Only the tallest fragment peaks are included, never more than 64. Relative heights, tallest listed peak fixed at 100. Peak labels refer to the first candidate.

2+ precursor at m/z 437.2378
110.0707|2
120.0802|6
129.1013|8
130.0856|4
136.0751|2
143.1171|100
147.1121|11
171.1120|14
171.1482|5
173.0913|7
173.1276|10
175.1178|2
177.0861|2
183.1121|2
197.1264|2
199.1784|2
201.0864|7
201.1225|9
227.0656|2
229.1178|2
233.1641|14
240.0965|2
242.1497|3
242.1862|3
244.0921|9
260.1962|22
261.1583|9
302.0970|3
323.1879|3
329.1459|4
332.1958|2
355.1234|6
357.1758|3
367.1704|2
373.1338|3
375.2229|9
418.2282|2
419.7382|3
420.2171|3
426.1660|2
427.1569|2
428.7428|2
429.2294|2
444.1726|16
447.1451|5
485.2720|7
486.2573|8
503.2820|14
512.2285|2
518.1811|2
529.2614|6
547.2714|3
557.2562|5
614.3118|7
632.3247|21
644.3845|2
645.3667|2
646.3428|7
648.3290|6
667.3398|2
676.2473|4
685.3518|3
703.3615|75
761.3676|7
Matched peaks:
  129.1013 y1-H2O
  130.0856 y1-NH3
  143.1171 a2
  147.1121 y1
  171.1120 b2
  173.0913 internal AE-CO
  201.0864 internal AE
  201.1225 internal DL-CO
  229.1178 internal DL
  242.1497 b3
  242.1862 y2-H2O
  244.0921 internal QD
  260.1962 y2
  329.1459 internal AEQ
  355.1234 internal EQD-H2O
  357.1758 internal QDL
  373.1338 internal EQD
  375.2229 y3
  444.1726 internal AEQD
  485.2720 y4-H2O
  486.2573 y4-NH3
  503.2820 y4
  614.3118 y5-H2O
  632.3247 y5
  685.3518 y6-H2O
  703.3615 y6
Ranking:
1) GLAEQDLK (0.99)
PTMs: none; Formula: C37H64N10O14; Theoretical neutral mass: 872.4603 Da; Mass error: +0.8 ppm; Bonds covered: 6 of 7; Residues whose order the peaks leave open: G1-L2

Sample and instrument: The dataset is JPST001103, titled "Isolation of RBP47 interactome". Material from Arabidopsis thaliana was analysed. Sample details: material: leaf; extract: anti-GFP immunoprecipitate, on-bead tryptic digest. Enzyme: trypsin. The spectra were recorded on LTQ Orbitrap.